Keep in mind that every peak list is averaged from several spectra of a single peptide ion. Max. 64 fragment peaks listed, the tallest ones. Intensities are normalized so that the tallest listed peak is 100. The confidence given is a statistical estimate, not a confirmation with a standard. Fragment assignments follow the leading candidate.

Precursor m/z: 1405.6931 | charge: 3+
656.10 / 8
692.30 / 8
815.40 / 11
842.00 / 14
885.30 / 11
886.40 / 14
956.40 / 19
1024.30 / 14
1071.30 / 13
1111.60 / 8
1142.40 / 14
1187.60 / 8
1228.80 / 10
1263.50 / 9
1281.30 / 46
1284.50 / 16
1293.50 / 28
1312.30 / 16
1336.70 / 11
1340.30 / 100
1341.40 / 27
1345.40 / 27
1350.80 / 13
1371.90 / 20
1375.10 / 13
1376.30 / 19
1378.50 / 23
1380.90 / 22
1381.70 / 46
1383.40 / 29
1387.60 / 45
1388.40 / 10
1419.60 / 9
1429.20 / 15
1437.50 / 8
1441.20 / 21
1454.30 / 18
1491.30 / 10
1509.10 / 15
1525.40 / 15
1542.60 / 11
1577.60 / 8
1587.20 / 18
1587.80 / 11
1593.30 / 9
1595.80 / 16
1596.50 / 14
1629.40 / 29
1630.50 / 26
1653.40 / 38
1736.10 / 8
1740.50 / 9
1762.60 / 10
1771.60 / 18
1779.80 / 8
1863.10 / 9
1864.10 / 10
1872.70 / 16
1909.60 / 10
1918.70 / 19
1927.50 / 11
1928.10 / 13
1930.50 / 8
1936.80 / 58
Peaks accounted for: 656.10 (y7); 885.30 (y10); 886.40 (y20^2); 956.40 (y11); 1024.30 (b9); 1071.30 (y12); 1111.60 (b10); 1142.40 (y13); 1187.60 (y27^2); 1281.30 (y29^2); 1284.50 (b28-18^2 or a13); 1293.50 (b28^2); 1312.30 (b13); 1340.30 (y15); 1341.40 (y15 iso1); 1345.40 (y30^2); 1378.50 (b30-18^2); 1380.90 (y31^2); 1383.40 (b14); 1387.60 (b30^2); 1437.50 (b15-17); 1454.30 (b15); 1509.10 (y35^2); 1525.40 (b16 or y17-17); 1542.60 (y17); 1595.80 (y37^2); 1629.40 (y18); 1630.50 (y18 iso1); 1653.40 (b17); 1740.50 (b18); 1771.60 (y20); 1872.70 (b41^2); 1930.50 (y43^2); 1936.80 (b43^2)
Candidate: QILLQIDSLSSGGAAAQSTSGDQSGAAASTTPTADAGTANAGAPVK
Probability correct: 90%
Modified residues: none
Calculated monoisotopic mass: 4214.0575 Da
Explained intensity: 66%
Bond coverage: 23 of 45
Protein: Cell division coordinator CpoB (cpoB, P45955)
Protein positions: 93-138
Species: Escherichia coli

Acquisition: Taxon: Escherichia coli. Ions fragmented via CID. The fragment scans are low resolution (about ±0.5 m/z).